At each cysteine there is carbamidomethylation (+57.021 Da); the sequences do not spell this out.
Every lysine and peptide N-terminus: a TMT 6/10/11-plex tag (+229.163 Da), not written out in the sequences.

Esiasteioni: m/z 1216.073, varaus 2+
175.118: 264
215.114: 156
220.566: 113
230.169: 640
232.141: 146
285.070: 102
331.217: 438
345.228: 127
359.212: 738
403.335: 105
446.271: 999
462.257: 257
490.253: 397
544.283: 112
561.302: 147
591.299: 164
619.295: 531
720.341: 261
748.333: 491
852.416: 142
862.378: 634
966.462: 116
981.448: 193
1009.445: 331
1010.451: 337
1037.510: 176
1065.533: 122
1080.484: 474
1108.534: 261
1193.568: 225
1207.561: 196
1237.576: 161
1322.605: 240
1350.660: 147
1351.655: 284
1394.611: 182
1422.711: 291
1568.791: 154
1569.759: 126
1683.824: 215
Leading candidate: EMEENFALEAANYQDTIGR via the M+1 peak
Confidence: 0.90
Close rivals: none found
Modified residues: only the fixed ones | Formula: C101[13C]4H161N26[15N]O37S | Bonds covered: 16 of 18 | Precursor neutral mass: 2430.131 Da (M+1 peak) | Order not fixed by the main ion series: Y13-Q14
Fragment ions:
175.118	y(1)
215.114	y(2)-NH3
230.169	tag ion
232.141	y(2)
331.217	a(1)
345.228	y(3)
359.212	b(1)
446.271	y(4)
462.257	a(2)
490.253	b(2)
561.302	y(5)
591.299	a(3)
619.295	b(3)
720.341	a(4)
748.333	b(4)
852.416	y(7)
862.378	b(5)
966.462	y(8)
981.448	a(6)
1009.445	b(6)
1010.451	b(6) 13C
1080.484	b(7)
1108.534	y(10)
1193.568	b(8)
1237.576	y(11)
1322.605	b(9)
1350.660	y(12)
1351.655	y(12) 13C

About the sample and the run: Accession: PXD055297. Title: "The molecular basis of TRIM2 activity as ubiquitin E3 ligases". Species in the dataset: Homo sapiens and Mus musculus. The sample: method: TMT isobaric labelling, high pH reversed-phase fractionation, nanoLC-MS/MS DDA; fraction: fraction 7. Digestion of the proteins employed trypsin. The method of fragmentation was HCD.